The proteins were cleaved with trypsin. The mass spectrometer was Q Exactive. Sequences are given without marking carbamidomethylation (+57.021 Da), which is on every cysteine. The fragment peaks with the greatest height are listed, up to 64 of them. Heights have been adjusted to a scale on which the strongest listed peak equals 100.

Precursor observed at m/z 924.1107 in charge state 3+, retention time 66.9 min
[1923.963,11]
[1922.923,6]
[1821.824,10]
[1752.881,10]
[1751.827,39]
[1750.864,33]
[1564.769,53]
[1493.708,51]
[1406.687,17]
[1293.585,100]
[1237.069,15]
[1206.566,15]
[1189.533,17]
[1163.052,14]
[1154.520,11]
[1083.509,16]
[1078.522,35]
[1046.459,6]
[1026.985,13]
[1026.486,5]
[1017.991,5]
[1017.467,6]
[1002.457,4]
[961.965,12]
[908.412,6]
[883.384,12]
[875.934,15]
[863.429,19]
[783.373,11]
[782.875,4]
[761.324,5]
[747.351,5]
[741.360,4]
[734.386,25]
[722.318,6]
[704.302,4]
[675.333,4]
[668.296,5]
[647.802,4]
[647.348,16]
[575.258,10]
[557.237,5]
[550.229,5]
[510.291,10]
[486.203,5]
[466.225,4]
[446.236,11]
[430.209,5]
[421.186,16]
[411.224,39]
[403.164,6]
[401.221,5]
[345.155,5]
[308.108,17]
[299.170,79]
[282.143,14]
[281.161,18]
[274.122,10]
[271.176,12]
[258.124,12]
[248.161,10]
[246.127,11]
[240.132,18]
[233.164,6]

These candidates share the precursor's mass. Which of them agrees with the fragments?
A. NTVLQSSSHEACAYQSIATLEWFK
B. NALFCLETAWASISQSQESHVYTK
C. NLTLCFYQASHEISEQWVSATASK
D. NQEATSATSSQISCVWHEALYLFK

NALFCLETAWASISQSQESHVYTK, option B. For the b and y ions, the match counts are 1 for A, 22 for B, 0 for C and 0 for D.

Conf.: 99%
Peak annotations: 248.16 is y2 +TK | 411.22 is y3 +Y | 510.29 is y4 +V | 647.35 is y5 +H | 734.39 is y6 +S | 863.43 is y7 +E | 1078.52 is y9 +SQ | 1293.59 is y11 +SQ | 1406.69 is y12 +I | 1493.71 is y13 +S | 747.35 is y13++ | 782.88 is y14++ +A | 1750.86 is y15 +W | 875.93 is y15++ | 1922.92 is y17 +TA | 961.97 is y17++ | 1026.49 is y18++ +E | 1163.05 is y20++ +CL | 299.17 is b3 +NAL | 446.24 is b4 +F | 1206.57 is b10 | 1564.77 is b14 | 1017.47 is y18-H2O++ | 1017.99 is y18-NH3++ | 1154.52 is y20-NH3++ | 281.16 is b3-H2O | 282.14 is b3-NH3 | 1002.46 is b9-H2O | 1189.53 is b10-NH3 | 271.18 is a3 | 246.13 is int(CL-CO) | 258.12 is int(AW) | 274.12 is int(CL) | 308.11 is int(FC) | 345.16 is int(WAS) | 403.16 is int(CLE) | 430.21 is int(TAWA) | 550.23 is int(FCLE)